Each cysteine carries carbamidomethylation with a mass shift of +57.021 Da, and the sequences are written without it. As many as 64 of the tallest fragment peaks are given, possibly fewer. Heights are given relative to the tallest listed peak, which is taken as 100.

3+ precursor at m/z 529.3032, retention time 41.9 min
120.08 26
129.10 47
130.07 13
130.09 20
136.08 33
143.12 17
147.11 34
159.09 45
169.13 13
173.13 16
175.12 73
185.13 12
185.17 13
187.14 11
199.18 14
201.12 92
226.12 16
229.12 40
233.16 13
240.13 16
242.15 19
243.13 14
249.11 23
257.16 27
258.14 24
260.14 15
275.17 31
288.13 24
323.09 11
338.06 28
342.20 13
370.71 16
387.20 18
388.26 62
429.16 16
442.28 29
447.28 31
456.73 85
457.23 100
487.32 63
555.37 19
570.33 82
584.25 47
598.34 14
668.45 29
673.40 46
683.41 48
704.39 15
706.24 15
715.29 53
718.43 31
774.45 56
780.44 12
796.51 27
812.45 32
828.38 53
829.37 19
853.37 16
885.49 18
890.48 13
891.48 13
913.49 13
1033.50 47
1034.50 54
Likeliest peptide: KQLAELETWVIQK (high)
Modifications: none | Bond coverage: 9 of 12 | Protein: Histone-lysine N-methyltransferase SETDB1 (SETDB1, Q15047) | Protein positions: 59-71 | Protein's organism: Homo sapiens | Observed mass: 1584.888 Da | Stretches of unproven order: K1-Q2, L3-E5
Marked peaks: 147.11 (y1), 275.17 (y2), 388.26 (y3), 487.32 (y4), 673.40 (y5), 774.45 (y6), 257.16 (b2), 570.33 (b5), 683.41 (b6), 812.45 (b7), 913.49 (b8), 129.10 (y1-18), 130.09 (y1-17), 258.14 (y2-17), 885.49 (y7-18), 240.13 (b2-17), 387.20 (int(TWV)), 159.09 (immonium W)

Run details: The biological source of the sample is Homo sapiens. The digestion used trypsin. For these spectra the fragmentation method was HCD.